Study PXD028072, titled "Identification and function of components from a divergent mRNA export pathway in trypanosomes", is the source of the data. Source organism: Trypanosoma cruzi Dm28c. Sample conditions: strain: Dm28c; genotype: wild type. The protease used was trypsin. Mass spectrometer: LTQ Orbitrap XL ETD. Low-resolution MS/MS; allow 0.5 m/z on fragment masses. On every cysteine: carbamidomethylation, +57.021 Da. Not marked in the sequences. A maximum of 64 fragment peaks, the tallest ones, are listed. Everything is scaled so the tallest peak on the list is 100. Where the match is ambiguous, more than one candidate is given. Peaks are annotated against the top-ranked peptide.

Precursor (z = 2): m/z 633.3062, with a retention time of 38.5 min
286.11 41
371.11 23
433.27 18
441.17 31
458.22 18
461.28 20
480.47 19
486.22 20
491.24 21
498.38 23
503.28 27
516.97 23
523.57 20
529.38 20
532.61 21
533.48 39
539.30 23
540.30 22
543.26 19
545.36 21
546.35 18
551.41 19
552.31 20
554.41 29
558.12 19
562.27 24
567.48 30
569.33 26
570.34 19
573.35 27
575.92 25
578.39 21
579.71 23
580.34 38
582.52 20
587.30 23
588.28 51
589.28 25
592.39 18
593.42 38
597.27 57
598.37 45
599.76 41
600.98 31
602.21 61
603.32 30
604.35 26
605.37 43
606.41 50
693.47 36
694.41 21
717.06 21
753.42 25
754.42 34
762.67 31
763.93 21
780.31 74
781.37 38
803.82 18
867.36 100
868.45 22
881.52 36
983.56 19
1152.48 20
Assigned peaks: 562.27 = y5, 693.47 = y6 +M, 780.31 = y7 +S, 867.36 = y8 +S, 1152.48 = y11 +GDL, 286.11 = b3 +IGD, 486.22 = b5 +LS, 573.35 = b6 +S, 371.11 = a4, 458.22 = a5, 694.41 = y6 13C, 781.37 = y7 13C, 868.45 = y8 13C
Proposed sequence: IGDLSSMQEGTK - near certain
Chemical formula: C51H88N14O21S
Calculated monoisotopic mass: 1264.5969 Da
Mass error: +0.7 ppm
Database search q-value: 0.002
Source protein: asparagine--tRNA ligase (TCDM_04713, V5DGS5)
Position in protein: 305-316
Measured neutral mass: 1264.598 Da